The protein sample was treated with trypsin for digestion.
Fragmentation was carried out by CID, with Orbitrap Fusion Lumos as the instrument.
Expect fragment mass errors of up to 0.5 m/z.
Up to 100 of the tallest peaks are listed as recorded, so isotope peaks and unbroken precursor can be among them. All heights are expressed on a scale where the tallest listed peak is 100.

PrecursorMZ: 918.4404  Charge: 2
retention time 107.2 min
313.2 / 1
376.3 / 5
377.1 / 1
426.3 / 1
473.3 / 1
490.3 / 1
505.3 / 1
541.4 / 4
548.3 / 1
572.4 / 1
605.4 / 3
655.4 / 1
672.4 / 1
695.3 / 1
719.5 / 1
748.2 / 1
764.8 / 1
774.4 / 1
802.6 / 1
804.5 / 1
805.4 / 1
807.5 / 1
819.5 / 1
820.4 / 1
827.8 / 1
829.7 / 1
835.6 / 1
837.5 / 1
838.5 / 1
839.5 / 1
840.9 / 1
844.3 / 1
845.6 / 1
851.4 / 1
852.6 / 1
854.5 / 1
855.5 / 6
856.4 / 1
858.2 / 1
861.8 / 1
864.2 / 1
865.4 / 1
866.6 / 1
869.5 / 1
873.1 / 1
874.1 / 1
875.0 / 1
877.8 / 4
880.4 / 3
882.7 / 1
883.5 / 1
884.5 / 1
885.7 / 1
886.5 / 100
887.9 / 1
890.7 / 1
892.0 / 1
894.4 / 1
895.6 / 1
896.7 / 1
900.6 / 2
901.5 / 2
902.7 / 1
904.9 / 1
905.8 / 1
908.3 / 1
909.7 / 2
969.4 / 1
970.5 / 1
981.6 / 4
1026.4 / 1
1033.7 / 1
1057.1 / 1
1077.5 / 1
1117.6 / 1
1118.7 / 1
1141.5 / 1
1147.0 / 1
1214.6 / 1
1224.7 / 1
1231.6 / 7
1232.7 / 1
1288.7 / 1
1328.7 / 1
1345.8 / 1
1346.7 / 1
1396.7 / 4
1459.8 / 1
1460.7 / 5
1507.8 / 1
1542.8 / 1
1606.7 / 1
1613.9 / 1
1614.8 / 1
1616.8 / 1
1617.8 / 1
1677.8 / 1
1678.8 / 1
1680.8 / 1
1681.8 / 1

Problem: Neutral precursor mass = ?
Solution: 1834.866 Da, which is the difference m/z − 1.00728 multiplied by 2.

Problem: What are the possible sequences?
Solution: [TMT6plex]-M[Oxidation]LDNFDC[Carbamidomethyl]FGDK[TMT6plex], probability 0.99

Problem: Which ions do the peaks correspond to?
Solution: y1+ (376.3), y5+ (855.5), y8+ (1231.6), b3+ (605.4), b6+ (981.6), b10+ (1460.7), precursor-H2O++ (909.7), y1+ isotope (377.1), y5+ isotope (856.4), y8+ isotope (1232.7)

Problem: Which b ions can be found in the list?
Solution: b3, b6 and b10.

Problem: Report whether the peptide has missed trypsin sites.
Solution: Missed cleavages: none.